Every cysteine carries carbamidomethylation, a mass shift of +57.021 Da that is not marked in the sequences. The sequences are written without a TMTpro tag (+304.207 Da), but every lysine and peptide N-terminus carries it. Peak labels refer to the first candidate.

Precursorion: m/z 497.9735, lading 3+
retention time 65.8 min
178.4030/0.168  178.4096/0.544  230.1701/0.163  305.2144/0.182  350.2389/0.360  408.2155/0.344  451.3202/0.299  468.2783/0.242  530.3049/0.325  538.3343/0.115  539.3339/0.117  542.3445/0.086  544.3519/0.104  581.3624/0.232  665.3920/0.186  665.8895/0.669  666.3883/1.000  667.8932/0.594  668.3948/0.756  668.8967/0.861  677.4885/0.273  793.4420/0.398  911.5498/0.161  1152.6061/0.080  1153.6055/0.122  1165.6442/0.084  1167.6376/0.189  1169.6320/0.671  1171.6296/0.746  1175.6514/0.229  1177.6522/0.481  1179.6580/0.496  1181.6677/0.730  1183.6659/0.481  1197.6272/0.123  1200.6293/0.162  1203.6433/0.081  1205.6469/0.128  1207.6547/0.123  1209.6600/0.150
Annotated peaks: y1 = 451.3202; y3 = 677.4885; y5 = 911.5498; b1 = 468.2783; b2 = 581.3624; intact tag = 305.2144
Peptide call: YLPDIIK and a sodium ion in place of a proton (+21.982 Da), position not fixed by the fragments (0.40) or something else (0.60)
Measured neutral mass: 1490.899 Da

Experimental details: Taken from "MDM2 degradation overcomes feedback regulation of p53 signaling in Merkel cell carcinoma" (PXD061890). Sampled organism(s): Homo sapiens. Protein digestion was performed with trypsin. Acquired on Orbitrap Fusion Lumos with HCD.